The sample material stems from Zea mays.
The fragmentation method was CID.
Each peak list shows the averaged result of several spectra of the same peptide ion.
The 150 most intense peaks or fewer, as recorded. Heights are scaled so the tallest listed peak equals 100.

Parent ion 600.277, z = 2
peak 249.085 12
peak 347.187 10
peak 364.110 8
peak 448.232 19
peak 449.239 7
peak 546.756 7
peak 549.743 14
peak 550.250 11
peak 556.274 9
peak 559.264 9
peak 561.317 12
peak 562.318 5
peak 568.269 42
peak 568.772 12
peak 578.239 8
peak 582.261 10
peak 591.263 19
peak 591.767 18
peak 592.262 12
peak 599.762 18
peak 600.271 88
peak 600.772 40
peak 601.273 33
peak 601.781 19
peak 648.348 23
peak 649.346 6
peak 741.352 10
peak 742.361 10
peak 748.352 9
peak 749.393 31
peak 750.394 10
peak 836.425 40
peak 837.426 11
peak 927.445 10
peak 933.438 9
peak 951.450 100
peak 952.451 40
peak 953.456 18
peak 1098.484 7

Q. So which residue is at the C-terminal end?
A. It is lysine (K).

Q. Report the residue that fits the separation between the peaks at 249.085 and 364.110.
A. The peaks are 115.025 apart, matching aspartate (D) with residue mass 115.027.

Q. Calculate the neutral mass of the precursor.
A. It is 1198.539 Da, since (m/z − 1.00728) × 2 gives that value.

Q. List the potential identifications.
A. TM(ox)DSTSLTAEK
Confidence: almost certain, 99%

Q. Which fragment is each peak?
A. 249.09 is b(2); 347.19 is y(3); 364.11 is b(3); 448.23 is y(4); 449.24 is y(4)+i; 549.74 is y(10)(2+); 550.25 is y(10)(2+)+i; 561.32 is y(5); 562.32 is y(5)+i; 568.27 is parent-64(2+); 568.77 is parent-64(2+)+i; 591.26 is parent-18(2+); 591.77 is parent-18(2+)+i; 592.26 is parent-18(2+)+2i; 600.27 is parent(2+); 600.77 is parent(2+)+i; 601.27 is parent(2+)+2i; 601.78 is parent(2+)+3i; 648.35 is y(6); 649.35 is y(6)+i; 749.39 is y(7); 750.39 is y(7)+i; 836.43 is y(8); 837.43 is y(8)+i; 933.44 is y(9)-18; 951.45 is y(9); 952.45 is y(9)+i; 953.46 is y(9)+2i; 1098.48 is y(10)

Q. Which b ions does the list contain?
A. b2 and b3.